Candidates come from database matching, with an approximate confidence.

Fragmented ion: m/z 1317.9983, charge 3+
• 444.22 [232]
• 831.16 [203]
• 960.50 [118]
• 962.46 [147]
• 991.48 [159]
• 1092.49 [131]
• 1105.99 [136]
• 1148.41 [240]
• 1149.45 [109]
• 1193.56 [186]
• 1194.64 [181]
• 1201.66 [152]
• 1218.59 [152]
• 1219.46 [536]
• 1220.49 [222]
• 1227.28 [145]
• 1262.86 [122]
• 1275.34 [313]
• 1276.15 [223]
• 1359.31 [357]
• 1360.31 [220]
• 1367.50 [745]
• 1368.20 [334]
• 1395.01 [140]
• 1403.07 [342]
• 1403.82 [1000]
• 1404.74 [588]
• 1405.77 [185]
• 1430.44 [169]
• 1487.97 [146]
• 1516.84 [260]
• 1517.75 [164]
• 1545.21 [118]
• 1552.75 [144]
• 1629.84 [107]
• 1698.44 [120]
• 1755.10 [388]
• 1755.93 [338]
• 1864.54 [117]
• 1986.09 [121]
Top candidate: [-17.0265]-QVSGDESYLDAAPLAELHAPAGM[+15.9949]ILPITTGDYVIPVTK
P(correct): 90%
Runners-up: none
Formula: C178H279N41O58S
Precursor error: -3.4 ppm
Matched intensity: 65%
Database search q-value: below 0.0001
Neutral mass: 3950.973 Da
Stretches of unproven order: Q1-Y8, D10-A11, P13-L17, H18-M23, P26-I27, G30-V33, P35-K38
Peak identities: 444.22 -> y4, 991.48 -> y9, 1092.49 -> y10, 1193.56 -> y11, 1403.82 -> y13, 1516.84 -> y14, 1629.84 -> y15, 1105.99 -> y21(2+), 1367.50 -> y26(2+), 1403.07 -> y27(2+), 1552.75 -> y30(2+), 962.46 -> b9, 1148.41 -> b11, 1219.46 -> b12, 1218.59 -> b24(2+), 1275.34 -> b25(2+), 1698.44 -> b33(2+), 1755.10 -> b34(2+), 1149.45 -> b11 iso1, 1220.49 -> b12 iso1, 1404.74 -> y13 iso1, 1517.75 -> y14 iso1

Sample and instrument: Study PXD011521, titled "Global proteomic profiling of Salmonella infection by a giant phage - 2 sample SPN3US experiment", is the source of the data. The study profiles the proteome of Salmonella enterica serovar Typhimurium cells infected with the giant phage SPN3US. It compares them with an uninfected culture at 20 minutes post infection. Each sample's gel lane was cut into six slices that were analysed separately. Cells pelleted and boiled in SDS buffer; SDS-PAGE with six gel slices per lane; TCEP reduction, iodoacetamide alkylation, trypsin digestion; label-free HPLC-ESI-MS/MS on an LTQ Orbitrap Velos Pro. Protease: trypsin. Instrument used: LTQ Orbitrap Velos. MS2 resolution: low (0.5 m/z tolerance).